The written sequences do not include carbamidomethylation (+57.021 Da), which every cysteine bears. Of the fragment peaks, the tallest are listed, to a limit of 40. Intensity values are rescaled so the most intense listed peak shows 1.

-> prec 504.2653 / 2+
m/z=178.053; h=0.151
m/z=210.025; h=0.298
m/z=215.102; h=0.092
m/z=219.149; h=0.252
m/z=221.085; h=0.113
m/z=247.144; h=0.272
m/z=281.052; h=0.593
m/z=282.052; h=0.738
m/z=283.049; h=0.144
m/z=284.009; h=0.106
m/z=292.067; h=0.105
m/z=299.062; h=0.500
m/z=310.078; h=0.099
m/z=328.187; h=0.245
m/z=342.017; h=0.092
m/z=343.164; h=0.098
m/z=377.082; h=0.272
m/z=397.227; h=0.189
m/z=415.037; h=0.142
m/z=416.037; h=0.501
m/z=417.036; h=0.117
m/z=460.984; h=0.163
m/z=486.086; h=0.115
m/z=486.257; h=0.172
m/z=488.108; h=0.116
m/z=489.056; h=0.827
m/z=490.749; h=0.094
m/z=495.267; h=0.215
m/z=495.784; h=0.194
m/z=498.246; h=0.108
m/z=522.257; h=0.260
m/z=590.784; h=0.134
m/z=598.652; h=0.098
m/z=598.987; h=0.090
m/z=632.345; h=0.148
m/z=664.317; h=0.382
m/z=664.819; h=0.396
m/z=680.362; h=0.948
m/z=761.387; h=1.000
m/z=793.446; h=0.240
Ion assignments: {"y6": 632.35, "y7": 761.39, "b2": 247.14, "a2": 219.15, "precursor-H2O^2": 495.27}
Suggested sequence: FVEGSMLPK (strong)
Chemical formula: C46H74N10O13S
Calculated mass: 1006.5158 Da
Matched intensity: 17%
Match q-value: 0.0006
Species: Staphylococcus aureus
Precursor neutral mass: 1006.516 Da
Order not fixed by the main ion series: F1-V2, G4-K9

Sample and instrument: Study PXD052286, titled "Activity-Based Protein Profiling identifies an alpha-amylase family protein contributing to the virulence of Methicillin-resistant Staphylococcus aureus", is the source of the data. The biological material was derived from Staphylococcus aureus. Sample conditions: strain: USA300 JE2; material: cells; medium: tryptic soy agar with 100 mM MgCl2; time: 24 h growth; extract: streptavidin enrichment of probe-labelled proteins. The protease used was trypsin. Instrument: LTQ Orbitrap (fragmentation by CID).